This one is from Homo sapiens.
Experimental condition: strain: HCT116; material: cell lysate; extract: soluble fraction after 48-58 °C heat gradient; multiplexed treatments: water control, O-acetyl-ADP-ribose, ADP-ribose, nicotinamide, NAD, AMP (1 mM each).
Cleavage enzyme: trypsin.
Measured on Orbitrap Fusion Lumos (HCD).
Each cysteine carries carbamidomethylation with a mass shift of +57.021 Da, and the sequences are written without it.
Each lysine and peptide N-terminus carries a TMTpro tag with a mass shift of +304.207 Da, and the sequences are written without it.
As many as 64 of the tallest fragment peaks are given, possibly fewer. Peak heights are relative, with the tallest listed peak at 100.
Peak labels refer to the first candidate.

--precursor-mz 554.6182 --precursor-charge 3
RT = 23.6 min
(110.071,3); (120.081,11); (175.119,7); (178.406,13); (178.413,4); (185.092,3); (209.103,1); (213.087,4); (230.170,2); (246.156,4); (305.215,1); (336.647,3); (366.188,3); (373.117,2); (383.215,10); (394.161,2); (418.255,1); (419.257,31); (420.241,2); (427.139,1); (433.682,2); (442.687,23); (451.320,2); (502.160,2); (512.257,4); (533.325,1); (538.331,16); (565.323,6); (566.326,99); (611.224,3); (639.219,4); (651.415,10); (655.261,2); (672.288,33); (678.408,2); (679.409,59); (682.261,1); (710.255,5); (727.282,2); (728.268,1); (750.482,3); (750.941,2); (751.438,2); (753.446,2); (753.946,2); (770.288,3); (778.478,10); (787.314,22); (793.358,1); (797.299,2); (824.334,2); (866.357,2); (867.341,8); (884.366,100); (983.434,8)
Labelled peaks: {"y1 +R": 175.119, "y2 +A": 246.156, "y3 +H": 383.215, "y4 +E": 512.257, "y5 +C": 672.288, "y5++": 336.647, "y6 +D": 787.314, "y6++": 394.161, "y7 +P": 884.366, "y7++": 442.687, "y8 +V": 983.434, "b1 +N": 419.257, "b2 +F": 566.326, "b3 +L": 679.409, "b4 +V": 778.478, "y3-NH3": 366.188, "y5-NH3": 655.261, "y6-NH3": 770.288, "y7-H2O": 866.357, "y7-NH3": 867.341, "y7-H2O++": 433.682, "a2": 538.331, "a3": 651.415, "a4": 750.482, "internal-PD-CO": 185.092, "internal-HA": 209.103, "internal-PD": 213.087, "internal-PDC": 373.117, "internal-CEH": 427.139, "internal-PDCE": 502.160, "internal-PDCEH": 639.219, "internal-PDCEHA": 710.255, "Imm-H": 110.071, "Imm-F": 120.081, "whole tag": 305.215}
Likeliest peptide: NFLVPDCEHAR
Probability: 0.99
Molecular formula: C66[13C]7H113N19[15N]2O21S
Precursor mass error: +0.7 ppm
Intensity explained: 91%
Protein: Interleukin-17 receptor A (IL17RA, Q96F46)
Location: 179-189
Protein's organism: Homo sapiens
Residues the ladder does not order: none